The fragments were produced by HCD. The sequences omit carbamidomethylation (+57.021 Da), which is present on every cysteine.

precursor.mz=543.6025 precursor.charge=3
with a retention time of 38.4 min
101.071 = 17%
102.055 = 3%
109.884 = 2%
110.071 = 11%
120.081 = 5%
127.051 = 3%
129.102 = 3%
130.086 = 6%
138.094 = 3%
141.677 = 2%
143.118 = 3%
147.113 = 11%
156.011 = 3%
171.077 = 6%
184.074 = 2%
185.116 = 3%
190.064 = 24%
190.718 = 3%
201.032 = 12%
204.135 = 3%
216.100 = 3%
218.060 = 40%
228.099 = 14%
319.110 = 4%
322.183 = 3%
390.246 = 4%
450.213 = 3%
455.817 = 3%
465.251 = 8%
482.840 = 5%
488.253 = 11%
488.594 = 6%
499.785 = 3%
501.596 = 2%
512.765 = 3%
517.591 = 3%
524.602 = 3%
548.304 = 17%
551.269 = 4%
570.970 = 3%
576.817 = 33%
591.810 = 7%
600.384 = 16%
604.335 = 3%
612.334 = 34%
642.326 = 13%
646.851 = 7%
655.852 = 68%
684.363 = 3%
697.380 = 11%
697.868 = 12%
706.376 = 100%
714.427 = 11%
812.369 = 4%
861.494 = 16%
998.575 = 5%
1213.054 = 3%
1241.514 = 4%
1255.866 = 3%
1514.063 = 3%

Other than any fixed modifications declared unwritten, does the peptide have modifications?
None to report.

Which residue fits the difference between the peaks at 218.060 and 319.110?
gap=101.050; residue=threonine (T); residue mass=101.048

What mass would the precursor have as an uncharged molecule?
(m/z − 1.00728) × 3 = 1627.786 Da.

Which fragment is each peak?
147.113 [y1], 390.246 [y3], 600.384 [y5], 714.427 [y6], 861.494 [y7], 499.785 [y8^2], 548.304 [y9^2], 576.817 [y10^2], 612.334 [y11^2], 655.852 [y12^2], 706.376 [y13^2], 218.060 [b2], 319.110 [b3], 129.102 [y1-18], 130.086 [y1-17], 646.851 [y12-18^2], 697.868 [y13-17^2], 190.064 [a2], 110.071 [imm(H)], 120.081 [imm(F)]

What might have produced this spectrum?
GCTSAGPHFNPLSRK (confident, 99%)

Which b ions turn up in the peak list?
b2 and b3.

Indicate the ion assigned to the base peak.
m/z 706.376 is labelled y13^2, which refers to the last 13 residues (TSAGPHFNPLSRK), charge 2+.

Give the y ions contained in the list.
y1, y3, y5, y6, y7, y8, y9, y10, y11, y12 and y13.

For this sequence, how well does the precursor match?
The calculated m/z equals 543.6036; accordingly, the error equals -2.0 ppm.